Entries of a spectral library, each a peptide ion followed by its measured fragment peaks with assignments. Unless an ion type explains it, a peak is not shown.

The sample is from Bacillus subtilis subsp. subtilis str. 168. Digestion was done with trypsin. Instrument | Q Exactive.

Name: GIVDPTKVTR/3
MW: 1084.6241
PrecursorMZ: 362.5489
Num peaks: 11
143.118 999 a2
171.113 124 b2
175.119 116 y1
187.108 152 internal VD-CO
199.108 80 internal PT
215.104 57 internal VD
351.219 409 y6 2+
375.232 81 y3
503.327 155 y4
604.376 206 y5
701.426 292 y6
Confidence: 99%

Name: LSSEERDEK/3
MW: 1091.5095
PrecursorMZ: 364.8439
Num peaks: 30
102.056 74 E immonium
129.103 464 y1-H2O
130.087 376 y1-NH3
147.077 141 internal SS-CO
147.113 999 y1
157.061 20 internal SS-H2O
173.129 107 a2
175.071 82 internal SS
189.088 44 internal SE-CO
201.124 36 b2
217.083 44 internal SE
258.145 336 y2-H2O
276.155 254 y2
338.667 20 y5 2+
394.185 19 y6-H2O 2+
401.179 30 internal ERD
403.188 35 y6 2+
437.698 15 y7-H2O 2+
438.200 16 y7-H2O 2+ isotope
481.215 38 y8-H2O 2+
530.222 21 internal EERD
547.285 34 y4
658.315 22 y5-H2O
659.297 29 y5-NH3
676.329 84 y5
787.359 25 y6-H2O
788.337 23 y6-NH3
805.365 145 y6
892.402 267 y7
979.435 384 y8
Confidence: 99%

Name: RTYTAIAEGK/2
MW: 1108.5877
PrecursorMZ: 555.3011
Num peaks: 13
129.102 300 y1-H2O
130.086 249 y1-NH3
147.113 307 y1
186.124 195 y2-H2O
204.135 999 y2
315.166 172 y3-H2O
333.178 119 y3
404.214 169 y4
593.308 211 b5
706.388 115 b6
777.421 278 b7
906.461 217 b8
963.489 113 b9
Confidence: 99%

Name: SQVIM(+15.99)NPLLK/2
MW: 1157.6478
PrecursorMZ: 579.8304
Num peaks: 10
129.102 172 y1-H2O
130.087 209 y1-NH3
147.113 250 y1
199.071 135 b2-NH3
216.098 999 b2
260.197 88 y2
298.140 382 b3-NH3
315.167 196 b3
470.334 166 y4
943.562 113 y8
Confidence: 99%

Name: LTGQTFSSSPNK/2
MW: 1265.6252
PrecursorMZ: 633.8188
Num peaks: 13
101.071 371 Q immonium
129.103 471 y1-H2O
130.086 239 y1-NH3
147.113 538 y1
187.144 999 a2
215.139 422 b2
358.209 308 y3
383.191 116 b4-NH3
445.243 80 y4
532.267 63 y5
619.304 149 y6
766.373 170 y7
867.415 207 y8
Confidence: 99%